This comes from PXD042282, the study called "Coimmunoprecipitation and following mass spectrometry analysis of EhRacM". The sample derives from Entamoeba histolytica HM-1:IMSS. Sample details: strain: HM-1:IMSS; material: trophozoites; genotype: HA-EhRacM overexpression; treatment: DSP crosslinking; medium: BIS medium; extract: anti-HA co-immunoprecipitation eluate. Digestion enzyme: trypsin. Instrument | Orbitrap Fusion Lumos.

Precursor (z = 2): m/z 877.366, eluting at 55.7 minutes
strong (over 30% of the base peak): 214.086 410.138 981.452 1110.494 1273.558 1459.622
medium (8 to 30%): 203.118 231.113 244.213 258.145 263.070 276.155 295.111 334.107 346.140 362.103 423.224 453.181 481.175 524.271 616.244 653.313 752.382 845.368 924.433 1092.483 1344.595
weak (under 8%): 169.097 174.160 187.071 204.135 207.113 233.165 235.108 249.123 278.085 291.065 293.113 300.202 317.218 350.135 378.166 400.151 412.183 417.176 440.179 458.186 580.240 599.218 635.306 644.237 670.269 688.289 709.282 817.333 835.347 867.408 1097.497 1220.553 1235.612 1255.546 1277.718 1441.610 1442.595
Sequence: FM[Oxidation]DAYEGGDVETFEK
Probability: 0.99
Modifications: oxidation on M2
Elemental formula: C77H108N16O29S
Intensity explained: 72%
Backbone bonds with an ion: 12 of 14
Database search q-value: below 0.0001
Protein's organism: Entamoeba histolytica
Observed mass: 1752.717 Da
Ion assignments:
- 187.071: int DA
- 207.113: int AY-CO
- 231.113: b2-CH4SO
- 235.108: int AY
- 249.123: int TF
- 258.145: y2-H2O
- 263.070: int M[Oxidation]D
- 276.155: y2
- 293.113: int YE
- 295.111: b2
- 334.107: int M[Oxidation]DA
- 346.140: b3-CH4SO
- 350.135: int DAY
- 378.166: int ETF
- 410.138: b3
- 417.176: b4-CH4SO
- 423.224: y3
- 453.181: a4
- 481.175: b4
- 524.271: y4
- 580.240: b5-CH4SO
- 616.244: a5
- 635.306: y5-H2O
- 644.237: b5
- 653.313: y5
- 709.282: b6-CH4SO
- 752.382: y6
- 845.368: prec-CH4SO++
- 867.408: y7
- 924.433: y8
- 981.452: y9
- 1092.483: y10-H2O
- 1110.494: y10
- 1255.546: y11-H2O
- 1273.558: y11
- 1344.595: y12
- 1441.610: y13-H2O
- 1442.595: y13-NH3
- 1459.622: y13